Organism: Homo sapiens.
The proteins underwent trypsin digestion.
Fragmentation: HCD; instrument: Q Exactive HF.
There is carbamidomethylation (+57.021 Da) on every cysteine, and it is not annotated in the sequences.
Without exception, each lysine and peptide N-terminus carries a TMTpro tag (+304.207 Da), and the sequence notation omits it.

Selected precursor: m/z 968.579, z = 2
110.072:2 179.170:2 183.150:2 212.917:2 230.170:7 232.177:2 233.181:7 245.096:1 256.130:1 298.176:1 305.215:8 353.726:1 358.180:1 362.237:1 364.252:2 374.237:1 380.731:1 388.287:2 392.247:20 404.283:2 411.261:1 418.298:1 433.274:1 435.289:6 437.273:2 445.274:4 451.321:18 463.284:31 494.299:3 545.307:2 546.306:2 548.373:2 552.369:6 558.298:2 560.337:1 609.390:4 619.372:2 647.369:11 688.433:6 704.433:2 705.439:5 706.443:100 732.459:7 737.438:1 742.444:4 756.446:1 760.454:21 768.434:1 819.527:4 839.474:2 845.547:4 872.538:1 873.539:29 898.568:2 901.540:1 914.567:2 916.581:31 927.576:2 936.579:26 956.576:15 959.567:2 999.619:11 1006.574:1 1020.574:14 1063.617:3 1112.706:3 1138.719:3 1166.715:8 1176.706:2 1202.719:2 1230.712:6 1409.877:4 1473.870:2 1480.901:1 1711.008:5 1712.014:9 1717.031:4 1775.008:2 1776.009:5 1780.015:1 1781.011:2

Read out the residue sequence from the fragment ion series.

Precursor m/z = 968.579, charge = 2+, neutral mass = 1935.143 Da.

Starting from water plus a proton (19.018), the y series reads from the C-terminus:
y1 451.321: +432.303 = K(+304.21)
y2 552.369: +101.048 = T
y3 609.390: +57.021 = G
y4 706.443: +97.053 = P
y5 819.527: +113.084 = L/I
y6 916.581: +97.054 = P
y7 1063.617: +147.036 = M(+15.99)
y8 1176.706: +113.089 = L/I
y ion 1473.870: +297.164 = a gap, left open
Subtracting the last y ion from MH+: 462.28 = a gap (could be A + S, or G + T, after taking off the terminal +304.21, in either order)

b series, read from the N-terminus, starting from a proton (1.007):
b1 392.247: +391.240 = S with the terminal +304.21
b2 463.284: +71.037 = A
b3 560.337: +97.053 = P
b4 647.369: +87.032 = S
b5 760.454: +113.085 = L/I
b6 873.539: +113.085 = L/I
b7 1020.574: +147.035 = M(+15.99)
b9 1230.712: +210.138 = a gap (could be L/I + P, in either order)

SAPSLLM(+15.99)PLPGTK matches; calculated mass 1935.136 Da. The ladders do not distinguish L from I.

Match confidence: confident
Fragment annotation: 245.096 is internal M(+15.99)P, 256.130 is internal APS, 298.176 is internal PSL, 305.215 is whole tag, 358.180 is internal LM(+15.99)P, 364.252 is a1, 392.247 is b1, 411.261 is internal PSLL, 435.289 is a2, 445.274 is b2-H2O, 451.321 is y1, 463.284 is b2, 552.369 is y2, 558.298 is internal PSLLM(+15.99), 560.337 is b3, 609.390 is y3, 619.372 is a4, 647.369 is b4, 688.433 is y4-H2O, 705.439 is y11-CH4SO^2, 706.443 is y4, 732.459 is a5, 737.438 is y11^2, 742.444 is b5-H2O, 760.454 is b5, 819.527 is y5, 845.547 is a6, 873.539 is b6, 898.568 is y6-H2O, 916.581 is y6, 936.579 is prec-CH4SO^2, 956.576 is b7-CH4SO, 959.567 is prec-H2O^2, 999.619 is y7-CH4SO, 1020.574 is b7, 1063.617 is y7, 1112.706 is y8-CH4SO, 1166.715 is b9-CH4SO, 1176.706 is y8, 1202.719 is a9, 1230.712 is b9, 1409.877 is y11-CH4SO, 1473.870 is y11, 1480.901 is y12-CH4SO